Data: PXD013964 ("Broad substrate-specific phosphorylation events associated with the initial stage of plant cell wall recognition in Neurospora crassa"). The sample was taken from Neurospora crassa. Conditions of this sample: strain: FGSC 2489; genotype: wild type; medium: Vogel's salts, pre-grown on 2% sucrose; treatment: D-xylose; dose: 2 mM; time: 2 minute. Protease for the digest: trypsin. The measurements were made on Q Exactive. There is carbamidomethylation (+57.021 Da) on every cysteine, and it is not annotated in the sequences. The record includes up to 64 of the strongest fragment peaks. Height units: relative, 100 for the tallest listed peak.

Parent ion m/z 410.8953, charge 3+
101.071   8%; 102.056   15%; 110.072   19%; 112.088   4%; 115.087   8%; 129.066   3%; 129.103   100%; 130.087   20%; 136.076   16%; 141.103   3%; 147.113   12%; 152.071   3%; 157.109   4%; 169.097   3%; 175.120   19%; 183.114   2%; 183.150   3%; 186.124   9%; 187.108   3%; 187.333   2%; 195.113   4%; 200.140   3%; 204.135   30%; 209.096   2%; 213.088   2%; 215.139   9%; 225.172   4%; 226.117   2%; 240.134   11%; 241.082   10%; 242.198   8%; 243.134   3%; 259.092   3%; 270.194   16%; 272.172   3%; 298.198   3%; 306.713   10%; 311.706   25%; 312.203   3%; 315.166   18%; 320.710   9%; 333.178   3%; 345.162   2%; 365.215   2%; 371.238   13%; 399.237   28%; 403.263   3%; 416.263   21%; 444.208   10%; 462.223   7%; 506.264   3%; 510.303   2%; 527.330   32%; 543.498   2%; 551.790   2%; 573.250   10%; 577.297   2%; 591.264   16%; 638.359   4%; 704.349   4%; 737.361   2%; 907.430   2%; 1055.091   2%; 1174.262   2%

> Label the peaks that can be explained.
y1 +K: 147.113
y2 +G: 204.135
y3 +E: 333.178
y4 +E: 462.223
y5 +E: 591.264
y6 +L: 704.349
b2 +RI: 270.194
b3 +E: 399.237
b4 +K: 527.330
b5^2+ +L: 320.710
y1-18: 129.103
y1-17: 130.087
y2-18: 186.124
y2-17: 187.108
y3-18: 315.166
y4-18: 444.208
y5-18: 573.250
b4-17: 510.303
b5-18^2+: 311.706
b5-17^2+: 312.203
a2: 242.198
a3: 371.238
internal-IE-28: 215.139
internal-EE-18: 241.082
internal-IE: 243.134
internal-EE: 259.092
imm E: 102.056
imm R-17: 112.088

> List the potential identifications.
RIEKLEEEGK
Match probability: 99%